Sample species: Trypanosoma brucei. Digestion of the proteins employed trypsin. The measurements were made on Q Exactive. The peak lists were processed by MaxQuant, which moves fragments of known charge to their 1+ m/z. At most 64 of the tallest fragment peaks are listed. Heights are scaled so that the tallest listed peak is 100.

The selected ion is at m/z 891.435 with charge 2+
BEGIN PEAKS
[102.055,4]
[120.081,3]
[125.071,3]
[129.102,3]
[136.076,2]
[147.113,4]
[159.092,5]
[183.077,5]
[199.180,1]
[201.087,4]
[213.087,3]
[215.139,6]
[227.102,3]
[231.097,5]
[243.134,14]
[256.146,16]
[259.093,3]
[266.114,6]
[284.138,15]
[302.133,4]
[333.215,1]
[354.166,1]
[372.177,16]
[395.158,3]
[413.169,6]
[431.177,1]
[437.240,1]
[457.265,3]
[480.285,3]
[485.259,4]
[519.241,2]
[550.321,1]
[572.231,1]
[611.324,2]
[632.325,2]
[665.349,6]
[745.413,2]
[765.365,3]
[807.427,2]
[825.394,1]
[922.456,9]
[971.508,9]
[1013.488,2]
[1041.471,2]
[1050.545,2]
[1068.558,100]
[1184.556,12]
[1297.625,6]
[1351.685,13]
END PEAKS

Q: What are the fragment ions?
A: 147.113 = y1 +K, 519.241 = y5, 632.325 = y6 +L, 745.413 = y7 +L, 971.508 = y9 +PE, 1068.558 = y10 +P, 1351.685 = y12 +PW, 201.087 = b2 +EA, 302.133 = b3 +T, 431.177 = b4 +E, 129.102 = y1-H2O, 1050.545 = y10-H2O, 183.077 = b2-H2O, 413.169 = b4-H2O, 102.055 = a1, 213.087 = TE-H2O internal, 215.139 = EL-CO internal, 227.102 = EP internal, 231.097 = TE internal, 243.134 = EL internal, 256.146 = PW-CO internal, 284.138 = PW internal, 437.240 = PPEL internal, 550.321 = PPELL internal, 665.349 = PPELLD internal, 159.092 = Imm-W

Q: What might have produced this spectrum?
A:
#1 EATEPWPPELLDAADK (0.99)

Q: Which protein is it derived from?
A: Acetyl-CoA carboxylase, putative (Tb08.10K10.720, Q57YR7), residues 742 to 757.

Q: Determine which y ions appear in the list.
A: y1, y5, y6, y7, y9, y10 and y12.

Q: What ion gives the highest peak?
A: The peak at m/z 1068.558 is y10: the last 10 residues (PPELLDAADK), charge 1+.

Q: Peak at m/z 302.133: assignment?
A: m/z 302.133 corresponds to b3, i.e. the first 3 residues (EAT), charge 1+.